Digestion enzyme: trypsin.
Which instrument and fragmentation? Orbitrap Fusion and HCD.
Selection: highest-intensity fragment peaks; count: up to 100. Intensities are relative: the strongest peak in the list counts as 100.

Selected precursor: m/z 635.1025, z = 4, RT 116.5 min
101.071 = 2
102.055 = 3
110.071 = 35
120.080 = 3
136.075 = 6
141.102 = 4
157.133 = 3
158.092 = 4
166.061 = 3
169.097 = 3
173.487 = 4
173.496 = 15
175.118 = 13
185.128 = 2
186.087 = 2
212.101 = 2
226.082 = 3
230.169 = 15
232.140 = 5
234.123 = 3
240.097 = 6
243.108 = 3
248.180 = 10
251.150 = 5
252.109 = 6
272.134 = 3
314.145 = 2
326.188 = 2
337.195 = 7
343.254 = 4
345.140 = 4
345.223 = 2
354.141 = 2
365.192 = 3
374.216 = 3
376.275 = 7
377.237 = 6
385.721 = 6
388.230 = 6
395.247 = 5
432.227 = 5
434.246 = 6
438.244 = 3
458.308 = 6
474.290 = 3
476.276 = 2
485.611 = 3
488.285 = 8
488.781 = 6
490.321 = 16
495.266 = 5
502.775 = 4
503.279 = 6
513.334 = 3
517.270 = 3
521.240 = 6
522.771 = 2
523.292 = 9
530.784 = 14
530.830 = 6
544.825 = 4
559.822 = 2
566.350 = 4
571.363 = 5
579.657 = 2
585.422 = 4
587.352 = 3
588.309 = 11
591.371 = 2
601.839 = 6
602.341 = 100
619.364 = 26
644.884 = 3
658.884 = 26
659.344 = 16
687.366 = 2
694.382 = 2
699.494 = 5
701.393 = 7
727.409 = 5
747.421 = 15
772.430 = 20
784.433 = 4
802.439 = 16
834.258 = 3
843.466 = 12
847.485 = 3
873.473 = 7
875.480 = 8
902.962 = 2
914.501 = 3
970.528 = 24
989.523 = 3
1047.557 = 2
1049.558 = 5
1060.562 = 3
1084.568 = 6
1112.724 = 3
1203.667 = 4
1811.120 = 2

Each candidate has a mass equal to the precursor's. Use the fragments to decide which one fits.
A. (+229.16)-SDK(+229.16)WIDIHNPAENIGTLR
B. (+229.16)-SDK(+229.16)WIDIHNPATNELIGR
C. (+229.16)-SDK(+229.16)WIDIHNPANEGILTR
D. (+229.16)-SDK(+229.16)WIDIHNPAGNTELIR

Best fit: B

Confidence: confident
Ions assigned:
102.055: Imm-E
110.071: Imm-H
141.102: int. PA-CO
158.092: y1-NH3
169.097: int. PA
175.118: y1
212.101: int. NP
230.169: intact tag
232.140: y2
251.150: int. IH
252.109: int. HN
345.140: int. TNE
345.223: y3
365.192: int. IHN
395.247: b3++
432.227: b2
458.308: y4
488.285: b4++
523.292: b9+++
544.825: b5++
587.352: y5
602.341: b6++
658.884: b7++
659.344: y12-NH3++
701.393: y6
727.409: b8++
784.433: b9++
802.439: y7
873.473: y8
970.528: y9
1084.568: y10
1203.667: b6
Probably co-isolated: (+229.16)-FLEQQNAALAAEVNR (3+), giving y3 388.230, b2 490.321, y4 517.270, y5 588.309, b3 619.364, b4 747.421, y7 772.430, y8 843.466, b5 875.480, y9 914.501, b6 989.523, b7 1060.562